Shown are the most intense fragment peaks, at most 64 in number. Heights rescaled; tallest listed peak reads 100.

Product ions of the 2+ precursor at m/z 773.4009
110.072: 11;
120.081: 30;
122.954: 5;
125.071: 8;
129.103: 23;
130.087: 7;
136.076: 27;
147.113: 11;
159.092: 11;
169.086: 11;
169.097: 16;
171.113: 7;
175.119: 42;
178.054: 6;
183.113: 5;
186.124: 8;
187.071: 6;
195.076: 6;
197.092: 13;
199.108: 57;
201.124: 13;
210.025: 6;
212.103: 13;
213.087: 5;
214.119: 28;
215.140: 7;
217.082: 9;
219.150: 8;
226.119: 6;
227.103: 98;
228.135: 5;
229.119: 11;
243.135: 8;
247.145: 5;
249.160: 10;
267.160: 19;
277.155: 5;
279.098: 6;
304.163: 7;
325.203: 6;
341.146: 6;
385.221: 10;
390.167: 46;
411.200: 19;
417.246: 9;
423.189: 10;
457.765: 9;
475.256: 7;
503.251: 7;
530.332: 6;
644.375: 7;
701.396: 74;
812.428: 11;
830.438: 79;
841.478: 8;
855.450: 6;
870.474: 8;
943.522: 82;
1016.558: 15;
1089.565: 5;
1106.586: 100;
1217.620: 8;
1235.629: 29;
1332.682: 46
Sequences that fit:
#1 VNPEYLEGNILER, probability 0.99
Modifications: none; Intensity explained: 72%; Cleavages seen: 11 of 12; Observed mass: 1544.787 Da; Stretches of unproven order: V1-N2
Ions assigned: imm. Y at 136.08, y1 at 175.12, a2 at 186.12, int EG at 187.07, b2-NH3 at 197.09, int PE-CO at 199.11, int NP at 212.10, b2 at 214.12, int LE-CO at 215.14, int PE at 227.10, int NI at 228.14, int LE at 243.14, int YL-CO at 249.16, int YL at 277.16, y2 at 304.16, int NPE at 341.15, int PEY at 390.17, y3 at 417.25, b4-NH3 at 423.19, int PEYL at 503.25, y4 at 530.33, y5 at 644.38, y6 at 701.40, y7-H2O at 812.43, y7 at 830.44, y8 at 943.52, y9-NH3 at 1089.57, y9 at 1106.59, y10-H2O at 1217.62, y10 at 1235.63, y11 at 1332.68

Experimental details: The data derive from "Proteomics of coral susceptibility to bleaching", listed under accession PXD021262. Recorded for this sample: organism: Montipora capitata; material: coral tissue and skeletal matrix. Proteins were proteolysed with trypsin. Fragment spectra were generated by HCD and measured on Q Exactive.